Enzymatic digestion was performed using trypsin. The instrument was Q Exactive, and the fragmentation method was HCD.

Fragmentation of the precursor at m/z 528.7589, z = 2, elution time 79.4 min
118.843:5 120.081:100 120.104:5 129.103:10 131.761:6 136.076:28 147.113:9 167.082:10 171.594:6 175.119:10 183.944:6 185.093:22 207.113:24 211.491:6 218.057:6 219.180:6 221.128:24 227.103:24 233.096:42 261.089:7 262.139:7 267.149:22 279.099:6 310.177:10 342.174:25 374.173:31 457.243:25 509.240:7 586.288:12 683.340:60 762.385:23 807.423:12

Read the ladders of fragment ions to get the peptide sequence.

The precursor is at m/z 528.7589, its charge is 2+, and its neutral mass is 1055.503 Da.

Start at 19.018 (water plus a proton) and follow the y series from the C-terminus:
y1 147.113: +128.095 = K
y2 310.177: +163.064 = Y
y3 457.243: +147.066 = F
y4 586.288: +129.045 = E
y5 683.340: +97.052 = P
Difference between MH+ and the last y ion: 373.17 = a stretch that the mass alone does not identify

With a proton (1.007) as the starting point, the b ladder from the N-terminus reads:
b2 261.089: +260.082 = possibly E + M
b3 374.173: +113.084 = L/I

Putting the steps together: [260.082 Da]LPEFYK. This is not a full sequence. L stands for leucine or isoleucine, which have the same mass.

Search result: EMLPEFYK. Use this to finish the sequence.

EM weighs 260.083, for the gap of 260.082.
The whole peptide comes to 1055.500 Da, against 1055.503 measured.

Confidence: 99%
Fragment assignments: imm(F) at 120.081, y(5) at 683.340, a(2) at 233.096, b(3) at 374.173, imm(Y) at 136.076, y(5)(2+) at 342.174, y(3) at 457.243, internal-PE at 227.103, y(4) at 586.288, y(2) at 310.177, y(1)-H2O at 129.103, y(1) at 147.113, b(2) at 261.089